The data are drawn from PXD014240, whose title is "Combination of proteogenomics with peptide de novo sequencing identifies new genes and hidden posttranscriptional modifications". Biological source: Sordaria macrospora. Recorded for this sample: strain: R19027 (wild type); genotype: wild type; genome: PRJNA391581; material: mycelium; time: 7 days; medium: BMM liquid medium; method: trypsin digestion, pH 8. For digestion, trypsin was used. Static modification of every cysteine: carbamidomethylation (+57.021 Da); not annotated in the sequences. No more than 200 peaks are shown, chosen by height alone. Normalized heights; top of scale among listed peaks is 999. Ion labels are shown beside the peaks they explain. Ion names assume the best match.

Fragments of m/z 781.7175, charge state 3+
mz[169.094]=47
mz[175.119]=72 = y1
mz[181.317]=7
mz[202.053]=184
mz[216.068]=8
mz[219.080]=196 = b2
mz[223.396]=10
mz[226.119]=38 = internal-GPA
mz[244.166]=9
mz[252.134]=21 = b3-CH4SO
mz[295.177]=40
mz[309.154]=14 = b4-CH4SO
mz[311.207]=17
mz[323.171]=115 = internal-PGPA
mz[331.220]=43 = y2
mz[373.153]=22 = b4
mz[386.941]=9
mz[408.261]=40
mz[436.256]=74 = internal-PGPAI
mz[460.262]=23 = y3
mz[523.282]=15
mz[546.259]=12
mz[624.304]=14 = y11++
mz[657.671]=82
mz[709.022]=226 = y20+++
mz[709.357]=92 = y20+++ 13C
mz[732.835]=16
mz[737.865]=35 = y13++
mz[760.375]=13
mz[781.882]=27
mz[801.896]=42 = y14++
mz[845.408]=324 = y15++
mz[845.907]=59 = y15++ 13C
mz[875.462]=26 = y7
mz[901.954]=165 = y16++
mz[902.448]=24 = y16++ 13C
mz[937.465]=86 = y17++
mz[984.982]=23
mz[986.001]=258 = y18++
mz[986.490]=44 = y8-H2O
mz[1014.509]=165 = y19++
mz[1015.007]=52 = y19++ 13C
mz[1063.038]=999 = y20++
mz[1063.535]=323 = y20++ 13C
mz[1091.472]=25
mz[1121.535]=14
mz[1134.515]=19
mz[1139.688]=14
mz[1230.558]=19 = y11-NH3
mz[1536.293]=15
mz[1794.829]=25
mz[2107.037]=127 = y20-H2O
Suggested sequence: AM[Oxidation]PGPAISQNIGGEEGTKEERR
Probability correct: 0.99
Mods: oxidation on M2 | Share of listed intensity explained: 85% | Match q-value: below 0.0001